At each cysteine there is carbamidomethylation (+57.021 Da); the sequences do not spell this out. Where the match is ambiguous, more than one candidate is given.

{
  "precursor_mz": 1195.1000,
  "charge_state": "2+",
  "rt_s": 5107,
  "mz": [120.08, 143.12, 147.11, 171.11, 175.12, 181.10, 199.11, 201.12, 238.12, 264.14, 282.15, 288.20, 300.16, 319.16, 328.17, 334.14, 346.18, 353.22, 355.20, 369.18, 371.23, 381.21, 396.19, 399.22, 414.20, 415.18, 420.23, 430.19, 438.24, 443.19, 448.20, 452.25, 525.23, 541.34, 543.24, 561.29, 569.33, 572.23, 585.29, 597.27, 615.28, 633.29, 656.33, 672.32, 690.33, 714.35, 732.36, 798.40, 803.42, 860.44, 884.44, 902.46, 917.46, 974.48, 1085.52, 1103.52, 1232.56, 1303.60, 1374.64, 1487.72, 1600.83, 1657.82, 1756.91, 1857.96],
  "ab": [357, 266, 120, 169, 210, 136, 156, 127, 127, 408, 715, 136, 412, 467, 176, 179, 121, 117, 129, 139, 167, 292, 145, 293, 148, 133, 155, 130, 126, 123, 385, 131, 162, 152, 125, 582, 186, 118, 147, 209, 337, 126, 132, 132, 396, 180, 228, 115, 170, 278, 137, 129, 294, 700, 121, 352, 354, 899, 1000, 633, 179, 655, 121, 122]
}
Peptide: ADFPTTVGLLAAEEGGGLELEGDK (confidence 90%)
Formula: C104H165N25O39; Monoisotopic mass: 2388.1697 Da; Explained intensity: 76%; Bonds covered: 18 of 23; Species: Homo sapiens; Residues the ladder does not order: A1-F3, P4-T5, G8-L9, G22-D23
Fragment ions:
147.11,y1+
319.16,y3+
448.20,y4+
561.29,y5+
690.33,y6+
803.42,y7+
860.44,y8+
917.46,y9+
974.48,y10+
1103.52,y11+
1232.56,y12+
1303.60,y13+
1374.64,y14+
1487.72,y15+
1657.82,y17+
1756.91,y18+
1857.96,y19+
334.14,b3+
633.29,b6+
732.36,b7+
902.46,b9+
430.19,y4-H2O+
672.32,y6-H2O+
1085.52,y11-H2O+
615.28,b6-H2O+
714.35,b7-H2O+
143.12,int GL-CO
171.11,int GL
181.10,int PT-H2O
199.11,int PT
201.12,int TV
282.15,int PTT-H2O
300.16,int PTT
328.17,int FPT-H2O
346.18,int FPT
371.23,int TVGL
399.22,int PTTV
415.18,int LEGD
569.33,int PTTVGL
120.08,imm(F)

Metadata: The material is from Homo sapiens. Sample conditions: clinical group: histologically normal; time: fetal; material: brain; extract: basic reversed-phase peptide fractionation; method: basic reversed-phase fractionation, LTQ Orbitrap Elite; fraction: 07. enzyme=trypsin. Peptide fragmentation: HCD.